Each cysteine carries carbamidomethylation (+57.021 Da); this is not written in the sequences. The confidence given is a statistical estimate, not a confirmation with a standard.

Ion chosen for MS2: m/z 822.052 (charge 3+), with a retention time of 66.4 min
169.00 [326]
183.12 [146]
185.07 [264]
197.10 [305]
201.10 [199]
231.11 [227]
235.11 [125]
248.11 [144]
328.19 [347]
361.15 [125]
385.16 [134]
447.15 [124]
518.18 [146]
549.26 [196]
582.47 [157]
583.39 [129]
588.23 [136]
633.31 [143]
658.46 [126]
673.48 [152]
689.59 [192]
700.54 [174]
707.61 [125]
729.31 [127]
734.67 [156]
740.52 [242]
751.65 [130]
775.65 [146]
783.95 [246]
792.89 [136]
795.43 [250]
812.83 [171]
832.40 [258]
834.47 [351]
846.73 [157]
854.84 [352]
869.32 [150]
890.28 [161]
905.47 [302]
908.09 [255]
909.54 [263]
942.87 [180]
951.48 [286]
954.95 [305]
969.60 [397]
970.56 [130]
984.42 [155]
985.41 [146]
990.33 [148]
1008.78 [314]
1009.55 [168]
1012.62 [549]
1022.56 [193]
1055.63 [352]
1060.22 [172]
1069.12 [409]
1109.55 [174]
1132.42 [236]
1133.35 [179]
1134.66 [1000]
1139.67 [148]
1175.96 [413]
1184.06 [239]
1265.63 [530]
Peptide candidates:
* LSSCDSFTSTINELNHCLSLR[Label:13C(6)15N(4)] - 99%
Mods: a heavy SILAC label on R21
Explained intensity: 29%
Bonds covered: 15 of 20
Taxon: Homo sapiens
Measured neutral mass: 2463.134 Da
Order not shown by the fragments: S3-C4, T10-I11, N12-E13, C17-L18, S19-L20
Ions assigned: b2-18 at 183.12; y1 at 185.07; b2 at 201.10; y3 at 385.16; y10^2+ at 633.31; y5 at 658.46; y12^2+ at 740.52; y13^2+ at 783.95; y6 at 795.43; y14^2+ at 834.47; y15^2+ at 908.09; y7 at 909.54; y16^2+ at 951.48; y17^2+ at 1008.78; y8 at 1022.56; y20^2+ at 1175.96; y10 at 1265.63

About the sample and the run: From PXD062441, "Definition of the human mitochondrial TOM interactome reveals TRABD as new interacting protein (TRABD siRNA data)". The analysed material came from Homo sapiens. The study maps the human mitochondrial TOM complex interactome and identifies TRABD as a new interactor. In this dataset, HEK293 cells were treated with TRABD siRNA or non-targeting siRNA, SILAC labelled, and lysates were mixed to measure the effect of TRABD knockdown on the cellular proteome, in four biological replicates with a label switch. Sample details: strain: HEK293 Flp-In T-REx; material: whole cell lysate; medium: SILAC DMEM high glucose with 10% dialyzed FBS; time: 72 h after siRNA transfection; silac mix: TRABD siRNA versus non-targeting siRNA. The digestion used trypsin. Run on Orbitrap Ascend, fragmented with HCD. Fragments were measured at unit resolution, so match them within 0.5 m/z.